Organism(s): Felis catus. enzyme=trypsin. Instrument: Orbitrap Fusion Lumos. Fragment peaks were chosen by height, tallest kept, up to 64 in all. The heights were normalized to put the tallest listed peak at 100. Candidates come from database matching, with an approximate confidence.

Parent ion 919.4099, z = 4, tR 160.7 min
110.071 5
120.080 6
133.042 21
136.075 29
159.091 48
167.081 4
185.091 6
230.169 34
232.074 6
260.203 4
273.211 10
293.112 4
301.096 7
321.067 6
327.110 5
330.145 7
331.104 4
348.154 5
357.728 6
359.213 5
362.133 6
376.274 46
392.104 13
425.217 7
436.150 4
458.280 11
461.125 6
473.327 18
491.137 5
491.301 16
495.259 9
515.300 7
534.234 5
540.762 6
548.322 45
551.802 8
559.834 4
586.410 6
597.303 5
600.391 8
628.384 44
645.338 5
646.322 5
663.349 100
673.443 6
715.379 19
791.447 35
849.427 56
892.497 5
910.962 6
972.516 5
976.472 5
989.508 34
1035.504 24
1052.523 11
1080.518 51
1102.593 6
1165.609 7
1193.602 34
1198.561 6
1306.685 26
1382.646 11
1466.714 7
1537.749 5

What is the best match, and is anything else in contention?
[TMT6plex]-LDGLYEC[Carbamidomethyl]ILC[Carbamidomethyl]AC[Carbamidomethyl]C[Carbamidomethyl]STSC[Carbamidomethyl]PSYWWN[Deamidated]GDK[TMT6plex], 99%

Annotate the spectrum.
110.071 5 ?
120.080 6 ?
133.042 21 imm C(cam)
136.075 29 imm Y
159.091 48 imm W
167.081 4 int PS-H2O
185.091 6 int PS
230.169 34 whole tag
232.074 6 int C[Carbamidomethyl]A
260.203 4 ?
273.211 10 ?
293.112 4 int YE
301.096 7 ?
321.067 6 int C[Carbamidomethyl]C[Carbamidomethyl]
327.110 5 ?
330.145 7 int PSY-H2O
331.104 4 ?
348.154 5 int PSY
357.728 6 ?
359.213 5 ?
362.133 6 ?
376.274 46 y1+
392.104 13 int C[Carbamidomethyl]AC[Carbamidomethyl]
425.217 7 y5++
436.150 4 int C[Carbamidomethyl]STS
458.280 11 b2+
461.125 6 ?
473.327 18 ?
491.137 5 ?
491.301 16 y2+
495.259 9 ?
515.300 7 b3+
534.234 5 int PSYW
540.762 6 ?
548.322 45 y3+
551.802 8 ?
559.834 4 ?
586.410 6 ?
597.303 5 ?
600.391 8 a4+
628.384 44 b4+
645.338 5 y4-H2O+
646.322 5 y4-NH3+
663.349 100 y4+
673.443 6 ?
715.379 19 ?
791.447 35 b5+
849.427 56 y5+
892.497 5 ?
910.962 6 ?
972.516 5 ?
976.472 5 ?
989.508 34 ?
1035.504 24 y6+
1052.523 11 a7+
1080.518 51 b7+
1102.593 6 ?
1165.609 7 a8+
1193.602 34 b8+
1198.561 6 y7+
1306.685 26 b9+
1382.646 11 y9+
1466.714 7 b10+
1537.749 5 b11+

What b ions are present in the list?
b2, b3, b4, b5, b7, b8, b9, b10 and b11.